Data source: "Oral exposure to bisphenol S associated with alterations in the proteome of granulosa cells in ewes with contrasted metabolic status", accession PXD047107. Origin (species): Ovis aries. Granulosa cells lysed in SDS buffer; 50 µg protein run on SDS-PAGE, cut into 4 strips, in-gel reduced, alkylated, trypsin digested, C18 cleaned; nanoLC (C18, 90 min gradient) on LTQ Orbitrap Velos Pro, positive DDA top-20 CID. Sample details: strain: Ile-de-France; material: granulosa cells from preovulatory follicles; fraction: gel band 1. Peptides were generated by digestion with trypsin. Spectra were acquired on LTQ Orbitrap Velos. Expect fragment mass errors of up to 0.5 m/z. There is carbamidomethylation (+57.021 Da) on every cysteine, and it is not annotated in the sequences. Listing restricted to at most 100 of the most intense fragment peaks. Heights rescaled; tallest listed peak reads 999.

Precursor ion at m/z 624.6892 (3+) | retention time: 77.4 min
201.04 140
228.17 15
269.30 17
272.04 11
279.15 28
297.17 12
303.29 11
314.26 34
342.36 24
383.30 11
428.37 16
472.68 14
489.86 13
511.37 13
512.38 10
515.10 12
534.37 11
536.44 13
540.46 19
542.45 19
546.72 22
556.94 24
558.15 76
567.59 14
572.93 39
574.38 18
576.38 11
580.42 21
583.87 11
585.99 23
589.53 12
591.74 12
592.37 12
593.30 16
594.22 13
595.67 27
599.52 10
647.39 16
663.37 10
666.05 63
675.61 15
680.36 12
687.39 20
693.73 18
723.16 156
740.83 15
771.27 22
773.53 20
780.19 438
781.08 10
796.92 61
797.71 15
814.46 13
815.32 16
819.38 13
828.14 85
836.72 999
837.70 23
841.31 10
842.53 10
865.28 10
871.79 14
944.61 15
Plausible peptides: {"SLLNNSVVTELQSALRK": "very strong, 99%"}
Monoisotopic mass: 1871.0476 Da
Bonds covered: 6 of 16
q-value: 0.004
Precursor neutral mass: 1871.046 Da
Peptide ends: one end was not made by the enzyme
Order taken from the database: S1-L2, S6-V7, V8-L11, Q12-K17
Fragment matches: 836.72 y15++; 780.19 y14++; 723.16 y13++; 201.04 b2; 558.15 y15+++; 666.05 y12++; 572.93 y10++; 314.26 b3; 585.99 b11++